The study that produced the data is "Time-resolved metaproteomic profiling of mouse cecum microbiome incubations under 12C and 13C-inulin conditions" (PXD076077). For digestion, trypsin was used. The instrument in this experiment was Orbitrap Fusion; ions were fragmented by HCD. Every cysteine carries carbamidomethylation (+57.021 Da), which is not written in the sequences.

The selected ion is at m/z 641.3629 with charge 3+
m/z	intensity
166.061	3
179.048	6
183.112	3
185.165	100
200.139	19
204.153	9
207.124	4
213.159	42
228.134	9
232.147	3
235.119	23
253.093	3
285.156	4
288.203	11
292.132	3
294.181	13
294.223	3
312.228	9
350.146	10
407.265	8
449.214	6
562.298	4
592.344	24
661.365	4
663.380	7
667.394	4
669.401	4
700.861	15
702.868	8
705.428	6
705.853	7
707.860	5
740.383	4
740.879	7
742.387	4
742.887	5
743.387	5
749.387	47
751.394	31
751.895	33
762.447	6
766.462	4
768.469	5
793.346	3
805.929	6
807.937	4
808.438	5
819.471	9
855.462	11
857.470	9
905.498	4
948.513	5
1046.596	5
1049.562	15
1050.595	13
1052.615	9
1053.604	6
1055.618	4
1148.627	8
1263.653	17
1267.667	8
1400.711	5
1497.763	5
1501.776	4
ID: LVVLPHDVTENIGQLFK (low, 50%); else LVVLPHDVTENLGQLFK (low, 50%)
The I/L forms fit the peaks equally well.
Fragment assignments, assuming the first: {"185.165": "a(2)", "200.139": "internal NI-CO", "207.124": "internal PH-CO", "213.159": "b(2)", "228.134": "internal NI", "235.119": "internal PH", "253.093": "internal HD", "285.156": "internal NIG", "294.181": "y(2)", "312.228": "b(3)", "350.146": "internal PHD", "407.265": "y(3)", "449.214": "internal PHDV", "592.344": "y(5)", "700.861": "y(12) 2+", "705.428": "y(6)", "740.383": "y(13)-H2O 2+", "740.879": "y(13)-NH3 2+", "749.387": "y(13) 2+", "805.929": "y(14) 2+", "819.471": "y(7)", "855.462": "y(15) 2+", "948.513": "y(8)", "1049.562": "y(9)", "1148.627": "y(10)", "1263.653": "y(11)", "1400.711": "y(12)", "1497.763": "y(13)"}